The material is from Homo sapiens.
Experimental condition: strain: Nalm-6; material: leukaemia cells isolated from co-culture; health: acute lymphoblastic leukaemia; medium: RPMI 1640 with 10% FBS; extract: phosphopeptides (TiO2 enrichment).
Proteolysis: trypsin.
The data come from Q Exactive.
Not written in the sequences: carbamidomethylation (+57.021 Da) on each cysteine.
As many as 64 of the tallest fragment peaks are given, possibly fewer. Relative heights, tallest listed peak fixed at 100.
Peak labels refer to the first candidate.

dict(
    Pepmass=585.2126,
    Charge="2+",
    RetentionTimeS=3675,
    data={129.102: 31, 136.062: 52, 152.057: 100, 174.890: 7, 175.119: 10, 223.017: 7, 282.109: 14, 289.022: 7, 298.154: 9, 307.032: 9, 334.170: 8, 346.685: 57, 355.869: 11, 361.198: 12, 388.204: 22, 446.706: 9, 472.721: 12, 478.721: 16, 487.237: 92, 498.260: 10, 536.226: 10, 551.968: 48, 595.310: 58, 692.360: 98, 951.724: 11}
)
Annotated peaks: y1 +R at 175.119; y2 +W at 361.198; y3 +H at 498.260; y4 +P at 595.310; y4^2 at 298.154; y5 +P at 692.360; y5^2 at 346.685; y6-H3PO4^2 at 388.204; precursor-H3PO4^2 at 536.226
Proposed sequence: S[+79.9663]ET[+79.9663]PPHWR
Estimated confidence: 99%
Chemical formula: C45H66N14O19P2 | Monoisotopic mass: 1168.4104 Da | Precursor mass error: +0.2 ppm | Backbone bonds with an ion: 5 of 7 | Source protein: Peptidyl-prolyl cis-trans isomerase G (PPIG, Q13427) | Precursor neutral mass: 1168.411 Da